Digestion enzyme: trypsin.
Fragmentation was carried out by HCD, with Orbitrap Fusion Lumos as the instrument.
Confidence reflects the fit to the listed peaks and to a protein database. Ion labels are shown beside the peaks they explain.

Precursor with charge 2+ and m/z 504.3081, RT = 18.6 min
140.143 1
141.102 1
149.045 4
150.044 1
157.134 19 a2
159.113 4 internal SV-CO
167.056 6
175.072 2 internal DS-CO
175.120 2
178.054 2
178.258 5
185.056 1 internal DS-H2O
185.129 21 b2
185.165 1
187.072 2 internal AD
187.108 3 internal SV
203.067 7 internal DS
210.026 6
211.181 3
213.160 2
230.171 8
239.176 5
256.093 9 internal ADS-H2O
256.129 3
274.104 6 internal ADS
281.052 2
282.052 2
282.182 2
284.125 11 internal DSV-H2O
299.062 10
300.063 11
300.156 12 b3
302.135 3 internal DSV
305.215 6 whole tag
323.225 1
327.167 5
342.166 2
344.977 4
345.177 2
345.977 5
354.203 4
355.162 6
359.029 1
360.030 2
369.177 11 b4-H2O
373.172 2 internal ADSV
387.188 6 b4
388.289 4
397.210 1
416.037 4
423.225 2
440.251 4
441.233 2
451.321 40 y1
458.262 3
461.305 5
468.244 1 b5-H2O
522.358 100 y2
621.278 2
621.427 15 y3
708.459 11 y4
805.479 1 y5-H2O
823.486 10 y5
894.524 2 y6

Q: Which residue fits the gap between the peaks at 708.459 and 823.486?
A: With a residue mass of 115.027, aspartate (D) matches the gap of 115.027.

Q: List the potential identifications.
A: LADSVAK(tmtpro)
ID confidence: 0.98

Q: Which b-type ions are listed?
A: b2, b3 and b4.